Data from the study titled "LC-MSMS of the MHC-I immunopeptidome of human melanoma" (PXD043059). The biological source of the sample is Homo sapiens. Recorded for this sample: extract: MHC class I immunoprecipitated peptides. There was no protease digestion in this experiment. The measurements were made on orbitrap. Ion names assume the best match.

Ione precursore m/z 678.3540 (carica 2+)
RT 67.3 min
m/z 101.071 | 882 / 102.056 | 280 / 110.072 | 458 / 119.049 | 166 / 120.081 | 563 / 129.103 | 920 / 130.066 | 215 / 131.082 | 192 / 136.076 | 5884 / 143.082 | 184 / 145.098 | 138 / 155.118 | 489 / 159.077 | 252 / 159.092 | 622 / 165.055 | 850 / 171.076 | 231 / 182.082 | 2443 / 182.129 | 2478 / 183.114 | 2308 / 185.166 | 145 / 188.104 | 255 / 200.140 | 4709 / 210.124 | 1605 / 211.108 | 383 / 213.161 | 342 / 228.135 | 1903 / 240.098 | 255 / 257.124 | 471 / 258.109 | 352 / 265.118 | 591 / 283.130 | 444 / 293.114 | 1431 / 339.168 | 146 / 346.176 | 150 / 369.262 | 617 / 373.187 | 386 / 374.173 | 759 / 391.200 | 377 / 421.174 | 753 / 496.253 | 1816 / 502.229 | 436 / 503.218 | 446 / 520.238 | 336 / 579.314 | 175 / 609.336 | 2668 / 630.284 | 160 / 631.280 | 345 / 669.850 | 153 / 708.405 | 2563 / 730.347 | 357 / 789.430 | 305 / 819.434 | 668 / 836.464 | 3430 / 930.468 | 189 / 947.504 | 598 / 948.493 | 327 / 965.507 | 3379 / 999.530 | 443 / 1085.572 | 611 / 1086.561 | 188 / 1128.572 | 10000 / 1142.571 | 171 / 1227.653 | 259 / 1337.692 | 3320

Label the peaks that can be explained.
101.071 (a1+); 102.056 (imm. E); 131.082 (int. SA-CO); 136.076 (imm. Y); 159.077 (int. SA); 182.082 (y1+); 185.166 (int. VL-CO); 200.140 (a2+); 210.124 (b2-H2O+); 211.108 (b2-NH3+); 213.161 (int. VL); 228.135 (b2+); 240.098 (int. EQ-H2O); 258.109 (int. EQ); 265.118 (int. YE-CO); 293.114 (int. YE); 369.262 (int. VLR); 373.187 (b3-H2O+); 374.173 (b3-NH3+); 391.200 (b3+); 421.174 (int. YEQ); 496.253 (y4+); 502.229 (b4-H2O+); 503.218 (b4-NH3+); 520.238 (b4+); 609.336 (y5+); 630.284 (b5-H2O+); 631.280 (b5-NH3+); 708.405 (y6+); 730.347 (b6-NH3+); 819.434 (y7-NH3+); 836.464 (y7+); 947.504 (y8-H2O+); 965.507 (y8+); 999.530 (b8-NH3+); 1085.572 (b9-H2O+); 1086.561 (b9-NH3+); 1128.572 (y9+)

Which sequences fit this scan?
1. QVYEQVLRSAY (confidence 0.99)

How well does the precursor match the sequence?
Calculation gives m/z 678.3513, hence an error of +3.9 ppm.